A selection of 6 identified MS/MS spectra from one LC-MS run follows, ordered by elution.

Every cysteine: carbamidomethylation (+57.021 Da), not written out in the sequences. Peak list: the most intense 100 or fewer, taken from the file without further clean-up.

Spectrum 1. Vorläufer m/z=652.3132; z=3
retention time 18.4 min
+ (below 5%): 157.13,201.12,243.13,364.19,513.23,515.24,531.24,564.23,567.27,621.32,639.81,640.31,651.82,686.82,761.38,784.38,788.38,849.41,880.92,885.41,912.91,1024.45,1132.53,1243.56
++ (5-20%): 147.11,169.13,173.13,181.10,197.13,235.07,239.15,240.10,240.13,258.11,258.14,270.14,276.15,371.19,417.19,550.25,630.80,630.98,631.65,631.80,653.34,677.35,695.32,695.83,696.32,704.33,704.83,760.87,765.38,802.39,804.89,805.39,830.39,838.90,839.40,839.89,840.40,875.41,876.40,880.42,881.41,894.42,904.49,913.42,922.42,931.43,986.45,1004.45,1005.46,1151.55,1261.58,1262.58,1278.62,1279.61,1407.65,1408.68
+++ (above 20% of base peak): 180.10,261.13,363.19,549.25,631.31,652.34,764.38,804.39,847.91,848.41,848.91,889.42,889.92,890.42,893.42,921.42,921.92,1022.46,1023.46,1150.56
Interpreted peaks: 147.11 -> y(1) | 173.13 -> internal SL-CO | 197.13 -> b(2)-CH4SO | 201.12 -> internal SL | 235.07 -> internal M[Oxidation]S | 240.10 -> internal EQ-H2O | 243.13 -> internal LE | 258.11 -> internal EQ | 258.14 -> y(2)-H2O | 261.13 -> b(2) | 276.15 -> y(2) | 363.19 -> y(3) | 364.19 -> y(3) iso1 | 371.19 -> b(4)-CH4SO | 515.24 -> internal EQKE | 531.24 -> y(5)-H2O | 549.25 -> y(5) | 550.25 -> y(5) iso1 | 567.27 -> y(10)-NH3^2+ | 630.98 -> precursor-CH4SO^3+ | 677.35 -> y(6) | 704.33 -> y(12)^2+ | 704.83 -> y(12)^2+ iso1 | 760.87 -> y(13)^2+ | 761.38 -> y(13)^2+ iso1 | 764.38 -> y(7) | 765.38 -> y(7) iso1 | 804.39 -> y(14)^2+ | 804.89 -> y(14)^2+ iso1 | 805.39 -> y(14)^2+ iso2 | 838.90 -> y(15)-H2O^2+ | 839.40 -> y(15)-H2O^2+ iso1 | 847.91 -> y(15)^2+ | 848.41 -> y(15)^2+ iso1 | 848.91 -> y(15)^2+ iso2 | 849.41 -> y(15)^2+ iso3 | 875.41 -> y(8)-H2O | 876.40 -> y(8)-NH3 | 889.42 -> y(16)-CH4SO^2+ | 889.92 -> y(16)-CH4SO^2+ iso1 | 890.42 -> y(16)-CH4SO^2+ iso2 | 893.42 -> y(8) | 894.42 -> y(8) iso1 | 921.42 -> y(16)^2+ | 921.92 -> y(16)^2+ iso1 | 922.42 -> y(16)^2+ iso2 | 1004.45 -> y(9)-H2O | 1005.46 -> y(9)-H2O iso1 | 1022.46 -> y(9) | 1023.46 -> y(9) iso1 | 1150.56 -> y(10) | 1278.62 -> y(11) | 1407.65 -> y(12)
Candidate: IM[Oxidation]SSLEQKEESKGESEK
ID confidence: 99%
Other candidates: none found
Chemical formula: C79H135N21O34S
Intensity explained: 64%
Cleavages seen: 15 of 16
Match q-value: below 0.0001

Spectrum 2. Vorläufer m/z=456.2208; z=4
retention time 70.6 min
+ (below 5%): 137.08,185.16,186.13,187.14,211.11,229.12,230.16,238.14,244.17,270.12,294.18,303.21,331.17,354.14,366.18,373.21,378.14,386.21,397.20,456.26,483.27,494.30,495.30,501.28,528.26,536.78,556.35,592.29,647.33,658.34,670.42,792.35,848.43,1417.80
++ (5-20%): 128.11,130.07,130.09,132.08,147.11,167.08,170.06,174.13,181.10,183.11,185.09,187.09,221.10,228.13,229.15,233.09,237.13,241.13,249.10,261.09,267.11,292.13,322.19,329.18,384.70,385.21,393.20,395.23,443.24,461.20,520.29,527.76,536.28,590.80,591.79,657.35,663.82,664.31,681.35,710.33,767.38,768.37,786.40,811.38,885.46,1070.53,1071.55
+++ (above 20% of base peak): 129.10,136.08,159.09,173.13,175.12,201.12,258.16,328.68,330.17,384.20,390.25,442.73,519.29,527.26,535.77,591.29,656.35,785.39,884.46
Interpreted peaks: 136.08 -> immonium Y | 137.08 -> immonium Y iso1 | 159.09 -> immonium W | 173.13 -> a(2) | 174.13 -> a(2) iso1 | 175.12 -> y(1) | 183.11 -> b(2)-H2O | 201.12 -> b(2) | 211.11 -> internal VE-H2O | 229.12 -> internal VE | 233.09 -> internal EM-CO | 249.10 -> internal EH-H2O | 261.09 -> internal EM | 267.11 -> internal EH | 292.13 -> internal YQ | 303.21 -> y(2) | 328.68 -> y(5)^2+ | 329.18 -> y(5)^2+ iso1 | 330.17 -> b(3) | 331.17 -> b(3) iso1 | 354.14 -> internal HES | 366.18 -> internal VEH | 384.20 -> y(6)-H2O^2+ | 384.70 -> y(6)-H2O^2+ iso1 | 390.25 -> y(3) | 393.20 -> y(6)^2+ | 442.73 -> y(7)^2+ | 443.24 -> y(7)^2+ iso1 | 461.20 -> b(4) | 501.28 -> y(4)-H2O | 519.29 -> y(4) | 520.29 -> y(4) iso1 | 527.26 -> y(8)-NH3^2+ | 527.76 -> y(8)-NH3^2+ iso1 | 528.26 -> y(8)-NH3^2+ iso2 | 535.77 -> y(8)^2+ | 536.28 -> y(8)^2+ iso1 | 536.78 -> y(8)^2+ iso2 | 591.29 -> y(9)-NH3^2+ | 591.79 -> y(9)-NH3^2+ iso1 | 592.29 -> y(9)-NH3^2+ iso2 | 656.35 -> y(5) | 657.35 -> y(5) iso1 | 767.38 -> y(6)-H2O | 768.37 -> y(6)-NH3 | 785.39 -> y(6) | 786.40 -> y(6) iso1 | 884.46 -> y(7) | 885.46 -> y(7) iso1 | 1070.53 -> y(8) | 1071.55 -> y(8) iso1
Candidate: TVEMYQWVEHESKR
ID confidence: 99%
Other candidates: none found
Chemical formula: C80H120N22O25S
Intensity explained: 75%
Cleavages seen: 11 of 13
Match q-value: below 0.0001

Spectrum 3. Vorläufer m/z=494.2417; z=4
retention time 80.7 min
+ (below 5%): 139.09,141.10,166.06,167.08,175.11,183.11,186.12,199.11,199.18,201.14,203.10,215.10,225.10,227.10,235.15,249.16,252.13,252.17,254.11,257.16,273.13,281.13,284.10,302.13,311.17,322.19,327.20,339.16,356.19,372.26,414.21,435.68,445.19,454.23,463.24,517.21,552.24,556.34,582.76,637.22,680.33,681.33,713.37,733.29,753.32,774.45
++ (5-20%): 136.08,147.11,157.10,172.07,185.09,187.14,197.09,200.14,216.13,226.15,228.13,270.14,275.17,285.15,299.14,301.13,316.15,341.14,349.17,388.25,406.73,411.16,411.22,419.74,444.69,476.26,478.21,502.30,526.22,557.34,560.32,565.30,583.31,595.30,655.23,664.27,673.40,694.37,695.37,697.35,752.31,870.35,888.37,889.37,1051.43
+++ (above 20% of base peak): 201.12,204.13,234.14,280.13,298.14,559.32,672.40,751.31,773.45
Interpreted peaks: 136.08 -> immonium Y | 147.11 -> y(1) | 201.12 -> a(2) | 216.13 -> y(2)-H2O | 234.14 -> y(2) | 235.15 -> y(2) iso1 | 341.14 -> internal PEN | 349.17 -> y(3) | 411.16 -> internal HSAD | 414.21 -> internal LYH | 435.68 -> y(8)-H2O^2+ | 444.69 -> y(8)^2+ | 445.19 -> y(8)^2+ iso1 | 454.23 -> internal PENL | 478.21 -> y(4) | 517.21 -> y(9)-H2O^2+ | 526.22 -> y(9)^2+ | 565.30 -> b(5)-H2O | 582.76 -> y(10)^2+ | 583.31 -> b(5) | 664.27 -> y(6) | 680.33 -> b(6)-NH3 | 697.35 -> b(6) | 733.29 -> y(7)-H2O | 751.31 -> y(7) | 752.31 -> y(7) iso1 | 753.32 -> y(7) iso2 | 870.35 -> y(8)-H2O | 888.37 -> y(8) | 889.37 -> y(8) iso1 | 1051.43 -> y(9)
Candidate: DLKPENLLYHSADEDSK
ID confidence: 99%
Other candidates: none found
Chemical formula: C85H132N22O32
Intensity explained: 31%
Cleavages seen: 11 of 16
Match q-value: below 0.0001

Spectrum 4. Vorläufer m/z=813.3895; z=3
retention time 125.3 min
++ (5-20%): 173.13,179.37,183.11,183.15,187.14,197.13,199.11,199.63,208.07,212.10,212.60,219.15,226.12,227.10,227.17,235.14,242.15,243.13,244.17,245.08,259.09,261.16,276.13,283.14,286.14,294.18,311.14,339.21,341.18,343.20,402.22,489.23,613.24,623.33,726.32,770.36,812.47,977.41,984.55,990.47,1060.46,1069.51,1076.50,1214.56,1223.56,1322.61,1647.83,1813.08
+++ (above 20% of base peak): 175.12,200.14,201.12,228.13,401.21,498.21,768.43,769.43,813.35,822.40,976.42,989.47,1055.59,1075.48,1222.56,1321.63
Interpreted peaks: 173.13 -> internal SL-CO | 175.12 -> y(1) | 183.11 -> internal SL-H2O | 200.14 -> a(2) | 201.12 -> internal SL | 228.13 -> b(2) | 498.21 -> y(3) | 613.24 -> y(4) | 726.32 -> y(5) | 976.42 -> y(7) | 977.41 -> y(7) iso1 | 989.47 -> y(18)-H2O^2+ | 1075.48 -> y(8) | 1222.56 -> y(9) | 1223.56 -> y(9) iso1 | 1321.63 -> y(10)
Candidate: NIASGGAAGAM[Oxidation]SLVFVYSLDYCR
ID confidence: 90%
Other candidates: none found
Chemical formula: C106H164N28O34S2
Intensity explained: 48%
Cleavages seen: 9 of 22
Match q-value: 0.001

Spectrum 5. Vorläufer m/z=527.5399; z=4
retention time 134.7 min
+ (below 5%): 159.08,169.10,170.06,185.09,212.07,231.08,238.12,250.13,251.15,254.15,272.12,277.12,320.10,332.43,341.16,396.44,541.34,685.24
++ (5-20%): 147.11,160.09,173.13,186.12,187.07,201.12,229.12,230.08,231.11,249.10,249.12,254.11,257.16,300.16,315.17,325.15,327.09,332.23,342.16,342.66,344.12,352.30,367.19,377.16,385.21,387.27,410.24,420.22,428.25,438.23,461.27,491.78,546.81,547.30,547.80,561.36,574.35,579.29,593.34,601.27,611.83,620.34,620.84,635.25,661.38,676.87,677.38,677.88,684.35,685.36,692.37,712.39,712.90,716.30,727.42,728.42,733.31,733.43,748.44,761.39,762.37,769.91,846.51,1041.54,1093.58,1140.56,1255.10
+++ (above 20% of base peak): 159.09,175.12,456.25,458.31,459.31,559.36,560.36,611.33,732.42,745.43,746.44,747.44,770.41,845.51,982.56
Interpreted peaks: 147.11 -> y(1) | 169.10 -> b(2) | 238.12 -> b(3)-H2O | 254.11 -> internal PSS-H2O | 272.12 -> internal PSS | 300.16 -> internal LDA | 325.15 -> b(4)-H2O | 332.23 -> y(3) | 385.21 -> internal PSSL | 428.25 -> a(5) | 438.23 -> b(5)-H2O | 456.25 -> b(5) | 461.27 -> y(4) | 491.78 -> y(9)^2+ | 546.81 -> y(10)-H2O^2+ | 547.30 -> y(10)-NH3^2+ | 547.80 -> y(10)-NH3^2+ iso1 | 574.35 -> y(5) | 611.33 -> y(11)-H2O^2+ | 611.83 -> y(11)-H2O^2+ iso1 | 620.34 -> y(11)^2+ | 620.84 -> y(11)^2+ iso1 | 661.38 -> y(6) | 676.87 -> y(12)^2+ | 677.38 -> y(12)^2+ iso1 | 677.88 -> y(12)^2+ iso2 | 684.35 -> b(7) | 685.36 -> b(7) iso1 | 712.39 -> y(13)^2+ | 732.42 -> y(7) | 733.43 -> y(7) iso1 | 761.39 -> y(14)-NH3^2+ | 769.91 -> y(14)^2+ | 845.51 -> y(8) | 846.51 -> y(8) iso1 | 982.56 -> y(9) | 1093.58 -> y(10)-NH3
Candidate: APSSLLDALEQHLASLEGKK
ID confidence: 99%
Other candidates: none found
Chemical formula: C92H155N25O31
Intensity explained: 32%
Cleavages seen: 14 of 19
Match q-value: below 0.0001

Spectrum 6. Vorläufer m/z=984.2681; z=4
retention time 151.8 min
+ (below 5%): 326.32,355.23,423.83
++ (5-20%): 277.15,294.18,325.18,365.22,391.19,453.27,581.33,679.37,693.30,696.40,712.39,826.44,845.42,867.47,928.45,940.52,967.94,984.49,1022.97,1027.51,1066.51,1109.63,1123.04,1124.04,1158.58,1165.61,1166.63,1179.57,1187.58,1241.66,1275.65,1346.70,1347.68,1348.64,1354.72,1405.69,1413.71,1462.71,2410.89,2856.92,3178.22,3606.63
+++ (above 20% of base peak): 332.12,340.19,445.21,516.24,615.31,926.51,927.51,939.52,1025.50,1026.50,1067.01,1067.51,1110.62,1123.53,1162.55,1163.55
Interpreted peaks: 294.18 -> internal PPV | 340.19 -> internal IPE | 355.23 -> internal IIQ | 365.22 -> b(4) | 391.19 -> y(3) | 453.27 -> internal IPEI | 581.33 -> internal PEIIQ | 845.42 -> y(15)^2+ | 928.45 -> y(8) | 1025.50 -> y(9) | 1026.50 -> y(9) iso1 | 1027.51 -> y(9) iso2 | 1066.51 -> y(19)^2+ | 1109.63 -> b(11) | 1110.62 -> b(11) iso1 | 1123.04 -> y(20)^2+ | 1162.55 -> y(10) | 1163.55 -> y(10) iso1 | 1275.65 -> y(11) | 1346.70 -> y(12)
Candidate: GLPPVAAYLNIPEIIQIAQENEVDAIHPGYGFLSER
ID confidence: 90%
Other candidates: none found
Chemical formula: C180H277N45O54
Intensity explained: 38%
Cleavages seen: 11 of 35
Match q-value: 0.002

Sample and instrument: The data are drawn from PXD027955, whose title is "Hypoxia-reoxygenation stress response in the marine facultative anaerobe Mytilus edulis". Material from Mytilus edulis was analysed. Conditions of this sample: material: digestive gland mitochondria; extract: phosphoprotein enrichment; treatment: normoxic control. The sample was digested using trypsin. Recorded on Q Exactive.